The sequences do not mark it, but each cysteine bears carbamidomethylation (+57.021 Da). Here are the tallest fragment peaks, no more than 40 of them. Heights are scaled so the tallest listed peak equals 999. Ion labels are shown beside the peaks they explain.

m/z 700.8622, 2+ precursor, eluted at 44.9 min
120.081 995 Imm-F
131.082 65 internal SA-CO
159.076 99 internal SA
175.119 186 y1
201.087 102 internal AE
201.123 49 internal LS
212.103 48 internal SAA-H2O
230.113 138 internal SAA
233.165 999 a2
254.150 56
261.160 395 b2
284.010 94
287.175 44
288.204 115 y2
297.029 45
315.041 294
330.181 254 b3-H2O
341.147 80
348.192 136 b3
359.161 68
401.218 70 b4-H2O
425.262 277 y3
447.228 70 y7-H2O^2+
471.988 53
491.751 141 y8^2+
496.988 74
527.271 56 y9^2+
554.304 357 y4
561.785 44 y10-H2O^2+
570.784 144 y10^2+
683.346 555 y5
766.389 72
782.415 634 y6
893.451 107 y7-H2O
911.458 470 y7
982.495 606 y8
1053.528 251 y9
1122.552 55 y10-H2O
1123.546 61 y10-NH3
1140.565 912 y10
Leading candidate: FLSAAEVEEHLR (0.99)
PTMs: none
Precursor error: +0.2 ppm
Bond coverage: 10 of 11
Neutral mass: 1399.710 Da
Order not fixed by the main ion series: F1-L2

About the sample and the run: The biological source of the sample is Homo sapiens. How were the ions fragmented? By HCD.